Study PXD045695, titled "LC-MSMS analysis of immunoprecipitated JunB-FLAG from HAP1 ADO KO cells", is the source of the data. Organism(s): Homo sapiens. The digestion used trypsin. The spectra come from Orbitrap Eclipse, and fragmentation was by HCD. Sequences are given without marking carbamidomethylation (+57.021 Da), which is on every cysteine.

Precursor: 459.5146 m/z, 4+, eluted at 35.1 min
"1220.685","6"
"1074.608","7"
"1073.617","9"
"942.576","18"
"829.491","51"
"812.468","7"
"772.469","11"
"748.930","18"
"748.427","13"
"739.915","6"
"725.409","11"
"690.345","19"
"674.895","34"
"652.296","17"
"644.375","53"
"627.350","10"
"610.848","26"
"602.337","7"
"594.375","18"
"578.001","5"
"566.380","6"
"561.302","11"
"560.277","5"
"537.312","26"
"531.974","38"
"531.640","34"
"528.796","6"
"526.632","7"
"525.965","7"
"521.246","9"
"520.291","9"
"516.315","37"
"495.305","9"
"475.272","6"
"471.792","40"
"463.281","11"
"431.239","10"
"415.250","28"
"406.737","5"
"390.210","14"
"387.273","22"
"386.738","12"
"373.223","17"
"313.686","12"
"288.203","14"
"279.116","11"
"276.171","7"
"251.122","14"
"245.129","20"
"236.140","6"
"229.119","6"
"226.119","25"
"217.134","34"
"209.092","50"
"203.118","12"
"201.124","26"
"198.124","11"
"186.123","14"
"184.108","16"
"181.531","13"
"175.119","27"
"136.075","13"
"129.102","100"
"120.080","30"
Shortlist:
1. NKPFKFMLGKQEVIR - 99%
Monoisotopic mass: 1834.0287 Da
Error: +0.3 ppm
Explained intensity: 67%
Measured neutral mass: 1834.029 Da
Annotation: F immonium (120.080), y1 (175.119), internal-GK (186.123), internal-EV-CO (201.124), internal-PF-CO (217.134), b2-NH3 (226.119), internal-EV (229.119), internal-PF (245.129), internal-FM-CO (251.122), internal-FK (276.171), internal-FM (279.116), y2 (288.203), y5-H2O^2 (313.686), internal-KPF (373.223), y6^2 (386.738), y3 (387.273), y7-NH3^2 (406.737), y7^2 (415.250), y8-NH3^2 (463.281), y8^2 (471.792), y4 (516.315), internal-PFKF (520.291), y9-NH3^2 (528.796), y13^3 (531.640), y13^3 13C (531.974), y9^2 (537.312), y10-NH3^2 (602.337), y10^2 (610.848), y5-NH3 (627.350), y5 (644.375), y11^2 (674.895), y12-NH3^2 (739.915), y12^2 (748.427), y12^2 13C (748.930), y6 (772.469), y7-NH3 (812.468), y7 (829.491), y8 (942.576), y9 (1073.617), y10 (1220.685)
Another precursor seems to contribute: RPIQVMMMGSAR/3 at m/z 459.57, with y4 (390.210), b4 (495.305), b5 (594.375), y6 (652.296)